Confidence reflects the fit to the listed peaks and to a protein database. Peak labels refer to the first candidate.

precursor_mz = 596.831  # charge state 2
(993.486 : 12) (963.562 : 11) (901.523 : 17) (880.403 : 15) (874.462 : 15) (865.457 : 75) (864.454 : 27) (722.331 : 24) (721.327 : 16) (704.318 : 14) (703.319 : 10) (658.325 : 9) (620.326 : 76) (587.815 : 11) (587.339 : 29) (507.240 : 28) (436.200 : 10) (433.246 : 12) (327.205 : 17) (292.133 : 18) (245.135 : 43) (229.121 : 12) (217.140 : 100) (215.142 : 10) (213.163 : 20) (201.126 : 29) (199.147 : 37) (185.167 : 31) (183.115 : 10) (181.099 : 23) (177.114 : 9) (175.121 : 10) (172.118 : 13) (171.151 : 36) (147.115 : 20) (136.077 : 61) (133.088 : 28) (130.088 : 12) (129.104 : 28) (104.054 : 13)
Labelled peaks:
147.115  y(1) +K
433.246  y(4) +ATN
901.523  y(8)
292.133  b(2) +YQ
130.088  y(1)-NH3
587.815  precursor-H2O++
136.077  imm(Y)
Best candidate: YQQNLLATNK [0.90]
Modifications: none | Formula: C52H85N15O17 | Order taken from the database: Y1-Q2, Q3-L6, A7-N9

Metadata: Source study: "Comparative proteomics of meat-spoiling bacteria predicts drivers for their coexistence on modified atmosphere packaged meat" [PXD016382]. Recorded for this sample: material: bacterial cells; medium: meat simulation medium; time: exponential growth phase. For digestion, trypsin was used. For these measurements the instrument was Q Exactive HF-X and fragmentation was done by HCD.